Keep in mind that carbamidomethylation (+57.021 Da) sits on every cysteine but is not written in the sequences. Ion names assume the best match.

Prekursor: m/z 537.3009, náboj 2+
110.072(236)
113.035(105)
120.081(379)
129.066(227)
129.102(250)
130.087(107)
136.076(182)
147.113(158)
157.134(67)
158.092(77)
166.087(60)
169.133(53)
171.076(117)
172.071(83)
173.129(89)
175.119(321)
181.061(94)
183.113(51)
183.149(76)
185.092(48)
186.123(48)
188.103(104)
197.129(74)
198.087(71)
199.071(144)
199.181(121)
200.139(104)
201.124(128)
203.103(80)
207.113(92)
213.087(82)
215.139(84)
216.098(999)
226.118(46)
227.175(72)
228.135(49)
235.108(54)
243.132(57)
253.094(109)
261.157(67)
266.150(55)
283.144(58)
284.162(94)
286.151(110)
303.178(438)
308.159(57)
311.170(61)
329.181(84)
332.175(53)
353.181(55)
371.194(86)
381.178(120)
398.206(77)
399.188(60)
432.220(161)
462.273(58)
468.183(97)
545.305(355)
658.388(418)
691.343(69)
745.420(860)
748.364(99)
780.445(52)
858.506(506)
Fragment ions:
175.12 → y1 +R
303.18 → y2 +Q
432.22 → y3 +E
545.31 → y4 +L
658.39 → y5 +L
745.42 → y6 +S
858.51 → y7 +L
216.10 → b2 +TN
329.18 → b3 +L
158.09 → y1-NH3
286.15 → y2-NH3
198.09 → b2-H2O
199.07 → b2-NH3
311.17 → b3-H2O
398.21 → b4-H2O
399.19 → b4-NH3
188.10 → a2
173.13 → int. LS-CO
183.11 → int. LS-H2O
199.18 → int. LL-CO
200.14 → int. NL-CO
201.12 → int. LS
215.14 → int. LE-CO
227.18 → int. LL
228.14 → int. NL
243.13 → int. LE
353.18 → int. LEQ-H2O
371.19 → int. LEQ
Candidates:
#1 TNLSLLEQR	near certain, 99%
Elemental formula: C45H80N14O16 | Monoisotopic mass: 1072.5877 Da | Intensity explained: 61% | Cleavages seen: 7 of 8 | Observed mass: 1072.587 Da | Residues whose order the peaks leave open: T1-N2

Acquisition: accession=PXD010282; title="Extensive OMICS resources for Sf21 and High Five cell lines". Organisms in this study: Spodoptera frugiperda and Trichoplusia ni. The sample: strain: Sf21; material: cells; extract: tryptic peptides, high pH reversed-phase prefractionated; method: MaxQuant Andromeda peak list, HCD FTMS. Protease for the digest: trypsin. Where isotope peaks gave a fragment's charge, it was converted to its singly charged m/z.